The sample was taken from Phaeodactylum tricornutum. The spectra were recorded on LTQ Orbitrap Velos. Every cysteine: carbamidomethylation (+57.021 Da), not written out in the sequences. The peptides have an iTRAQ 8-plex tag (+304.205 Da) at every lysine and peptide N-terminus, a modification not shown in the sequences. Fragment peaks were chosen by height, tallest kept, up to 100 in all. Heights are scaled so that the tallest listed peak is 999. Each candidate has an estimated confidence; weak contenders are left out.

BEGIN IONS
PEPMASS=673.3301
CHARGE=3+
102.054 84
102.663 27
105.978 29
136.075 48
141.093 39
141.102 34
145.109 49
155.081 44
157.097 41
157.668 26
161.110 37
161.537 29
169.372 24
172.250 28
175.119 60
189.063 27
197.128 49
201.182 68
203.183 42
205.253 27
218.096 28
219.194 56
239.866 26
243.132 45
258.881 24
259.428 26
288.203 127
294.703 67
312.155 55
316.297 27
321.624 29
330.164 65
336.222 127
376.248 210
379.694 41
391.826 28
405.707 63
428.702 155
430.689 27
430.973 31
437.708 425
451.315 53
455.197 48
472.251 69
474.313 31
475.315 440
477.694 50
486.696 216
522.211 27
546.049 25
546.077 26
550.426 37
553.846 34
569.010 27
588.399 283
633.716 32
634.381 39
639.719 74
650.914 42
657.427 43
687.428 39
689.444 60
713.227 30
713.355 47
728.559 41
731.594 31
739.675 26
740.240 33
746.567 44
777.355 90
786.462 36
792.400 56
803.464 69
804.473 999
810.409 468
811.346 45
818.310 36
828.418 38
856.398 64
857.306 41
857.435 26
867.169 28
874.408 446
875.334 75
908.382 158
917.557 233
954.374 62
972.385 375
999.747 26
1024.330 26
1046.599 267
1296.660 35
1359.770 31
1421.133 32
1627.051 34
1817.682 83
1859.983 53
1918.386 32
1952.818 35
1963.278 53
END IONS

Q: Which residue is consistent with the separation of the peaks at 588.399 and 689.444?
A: That is a gap of 101.045, so it matches threonine (T) (residue mass 101.048).

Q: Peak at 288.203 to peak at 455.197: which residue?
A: A difference of 166.994 is observed; it matches serine (S) with phosphorylation, residue mass 166.998.

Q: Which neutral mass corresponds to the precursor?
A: It is 2016.968 Da, since (m/z − 1.00728) × 3 gives that value.

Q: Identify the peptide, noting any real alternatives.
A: AVLTDLEPGTM[Oxidation]DS[Phospho]IR (confidence 99%)

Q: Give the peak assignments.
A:
175.119	y1
288.203	y2
455.197	y3
818.310	y6
875.334	y7
972.385	y8
486.696	y8²⁺
376.248	b1
475.315	b2
588.399	b3
689.444	b4
804.473	b5
917.557	b6
1046.599	b7
472.251	y4-H3PO4
777.355	y7-H3PO4
857.306	y7-H2O
874.408	y8-H3PO4
908.382	y8-CH4SO
954.374	y8-H2O
437.708	y8-H3PO4²⁺
477.694	y8-H2O²⁺
786.462	b5-H2O
155.081	internal PG
243.132	internal LE
312.155	internal LTD-H2O
330.164	internal LTD
102.054	imm E